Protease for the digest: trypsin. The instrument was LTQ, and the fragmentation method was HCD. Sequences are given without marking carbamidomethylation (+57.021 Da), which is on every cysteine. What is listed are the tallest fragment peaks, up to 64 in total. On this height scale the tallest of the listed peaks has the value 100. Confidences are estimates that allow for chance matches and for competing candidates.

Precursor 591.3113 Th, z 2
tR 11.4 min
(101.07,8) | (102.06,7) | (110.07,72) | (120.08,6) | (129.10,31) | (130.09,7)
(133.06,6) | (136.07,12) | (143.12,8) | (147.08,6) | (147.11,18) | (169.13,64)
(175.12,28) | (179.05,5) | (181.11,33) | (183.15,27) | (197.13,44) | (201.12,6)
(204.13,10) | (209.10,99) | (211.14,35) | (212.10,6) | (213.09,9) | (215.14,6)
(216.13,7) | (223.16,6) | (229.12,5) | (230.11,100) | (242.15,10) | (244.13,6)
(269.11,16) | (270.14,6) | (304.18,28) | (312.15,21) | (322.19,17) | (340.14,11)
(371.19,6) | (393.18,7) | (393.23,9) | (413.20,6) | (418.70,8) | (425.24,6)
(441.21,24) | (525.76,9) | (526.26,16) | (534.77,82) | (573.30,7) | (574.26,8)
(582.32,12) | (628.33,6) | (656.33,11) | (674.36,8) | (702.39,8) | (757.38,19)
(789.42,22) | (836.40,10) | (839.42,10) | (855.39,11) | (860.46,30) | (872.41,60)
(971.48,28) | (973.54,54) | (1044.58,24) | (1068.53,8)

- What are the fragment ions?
  y1 175.12 | y5 757.38 | y6 872.41 | y7 971.48 | y8 1068.53 | y8++ 534.77 | b2 211.14 | b4 425.24 | y6-NH3 855.39 | y8-H2O++ 525.76 | y8-NH3++ 526.26 | a2 183.15 | int(PVD) 312.15 | imm F 120.08

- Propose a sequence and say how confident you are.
  LPVDFFKCR, probability 0.99

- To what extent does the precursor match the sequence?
  theoretical_mz=591.3104; error=+1.5 ppm.

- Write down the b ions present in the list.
  b2 and b4.

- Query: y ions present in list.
  y1, y5, y6, y7 and y8.

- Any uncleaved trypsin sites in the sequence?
  1 (after K7).